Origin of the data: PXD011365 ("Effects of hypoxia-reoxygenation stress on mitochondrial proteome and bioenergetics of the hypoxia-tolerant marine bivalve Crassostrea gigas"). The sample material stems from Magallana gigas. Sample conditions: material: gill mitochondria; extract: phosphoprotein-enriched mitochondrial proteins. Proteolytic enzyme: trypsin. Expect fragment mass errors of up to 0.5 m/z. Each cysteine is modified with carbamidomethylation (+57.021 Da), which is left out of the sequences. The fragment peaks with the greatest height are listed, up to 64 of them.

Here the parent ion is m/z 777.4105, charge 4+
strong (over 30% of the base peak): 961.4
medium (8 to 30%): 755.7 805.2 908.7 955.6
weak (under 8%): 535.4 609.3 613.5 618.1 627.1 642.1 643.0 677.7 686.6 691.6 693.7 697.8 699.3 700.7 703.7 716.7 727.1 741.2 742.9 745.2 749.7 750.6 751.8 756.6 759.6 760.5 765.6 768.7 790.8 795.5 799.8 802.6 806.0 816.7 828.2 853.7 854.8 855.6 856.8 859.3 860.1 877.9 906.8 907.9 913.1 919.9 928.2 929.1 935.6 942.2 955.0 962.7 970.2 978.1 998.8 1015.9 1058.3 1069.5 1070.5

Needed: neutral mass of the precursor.
Result 3105.613 Da; calc: (m/z − 1.00728) × 4.

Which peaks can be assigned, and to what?
y8 1069.5 | y14^2+ 755.7 | y15^2+ 805.2 | y7-NH3 or y26-NH3^3+ 955.6 | y8 M+1 1070.5

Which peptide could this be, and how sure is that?
- LLGTFQNIEHVFVVGVAGGVPHYTNFYK (99%)

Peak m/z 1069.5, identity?
The signal at m/z 1069.5 corresponds to y8, namely the last 8 residues (PHYTNFYK), charge 1+.

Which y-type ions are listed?
y8, y14 and y15.

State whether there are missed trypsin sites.
Missed cleavages: none.